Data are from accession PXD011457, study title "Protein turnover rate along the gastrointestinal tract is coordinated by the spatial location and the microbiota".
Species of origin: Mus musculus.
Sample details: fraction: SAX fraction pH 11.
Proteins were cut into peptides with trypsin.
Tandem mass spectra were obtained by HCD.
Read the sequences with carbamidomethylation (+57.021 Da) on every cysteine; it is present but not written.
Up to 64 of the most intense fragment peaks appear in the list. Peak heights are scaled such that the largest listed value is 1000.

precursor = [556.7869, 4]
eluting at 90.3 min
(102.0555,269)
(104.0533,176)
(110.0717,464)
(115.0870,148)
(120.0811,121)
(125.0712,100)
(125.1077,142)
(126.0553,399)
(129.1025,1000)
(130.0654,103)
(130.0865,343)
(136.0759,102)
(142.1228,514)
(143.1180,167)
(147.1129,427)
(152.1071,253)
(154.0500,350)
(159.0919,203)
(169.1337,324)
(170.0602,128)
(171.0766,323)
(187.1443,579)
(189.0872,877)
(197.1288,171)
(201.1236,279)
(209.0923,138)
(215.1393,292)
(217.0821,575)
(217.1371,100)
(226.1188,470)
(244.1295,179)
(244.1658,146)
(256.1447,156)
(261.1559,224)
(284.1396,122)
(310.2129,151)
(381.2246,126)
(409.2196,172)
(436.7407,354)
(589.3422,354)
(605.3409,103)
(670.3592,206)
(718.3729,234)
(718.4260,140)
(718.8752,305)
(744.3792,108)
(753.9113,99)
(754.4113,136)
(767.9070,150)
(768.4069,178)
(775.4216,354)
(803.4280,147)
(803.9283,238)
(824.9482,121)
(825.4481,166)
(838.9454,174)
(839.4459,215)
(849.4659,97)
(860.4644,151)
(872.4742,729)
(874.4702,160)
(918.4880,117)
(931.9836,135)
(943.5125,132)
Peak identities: 129.1025 = y1-H2O; 189.0872 = a2; 872.4742 = y7; 217.0821 = b2; 110.0717 = immonium H; 147.1129 = y1; 589.3422 = y5; 436.7407 = y7++; 775.4216 = y6; 130.0865 = y1-NH3; 201.1236 = y2-NH3; 102.0555 = immonium E; 159.0919 = immonium W; 104.0533 = immonium M; 409.2196 = ASLH internal; 310.2129 = PVL internal; 943.5125 = y8
Top hit: SEASLHPVLMSEAPWNTRAK (prob. 90%)
Calculated mass: 2223.1106 Da; Bond coverage: 6 of 19; Protein match: Actin-like protein 6A (Actl6a, Q9Z2N8); Order not fixed by the main ion series: S1-E2, A3-E12, N16-A19